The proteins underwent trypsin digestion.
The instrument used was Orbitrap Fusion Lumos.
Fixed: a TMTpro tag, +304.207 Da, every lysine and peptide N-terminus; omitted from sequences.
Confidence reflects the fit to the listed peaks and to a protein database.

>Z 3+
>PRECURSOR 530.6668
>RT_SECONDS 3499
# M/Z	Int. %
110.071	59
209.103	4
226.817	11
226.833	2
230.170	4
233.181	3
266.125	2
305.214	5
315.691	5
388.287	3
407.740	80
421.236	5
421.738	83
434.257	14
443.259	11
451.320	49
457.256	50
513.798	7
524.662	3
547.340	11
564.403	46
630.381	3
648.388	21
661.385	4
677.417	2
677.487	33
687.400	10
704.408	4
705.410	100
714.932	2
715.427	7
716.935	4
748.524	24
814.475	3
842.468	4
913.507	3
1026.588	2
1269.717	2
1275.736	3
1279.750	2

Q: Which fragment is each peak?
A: H immonium (110.071) | int(HA) (209.103) | int(GHA) (266.125) | intact tag (305.214) | b5^2+ (421.738) | b1 (434.257) | y1 (451.320) | b6^2+ (457.256) | b7^2+ (513.798) | prec-H2O^3+ (524.662) | b2 (547.340) | y2 (564.403) | b3-H2O (630.381) | b3 (648.388) | a4 (677.417) | y3 (677.487) | b4-H2O (687.400) | b4 (705.410) | y4 (748.524) | a5 (814.475) | b5 (842.468) | b6 (913.507) | b7 (1026.588)

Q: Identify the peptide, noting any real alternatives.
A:
1) ELTGHALLK, 99%

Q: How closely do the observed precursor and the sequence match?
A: m/z (calc) = 530.6672; error = -0.8 ppm.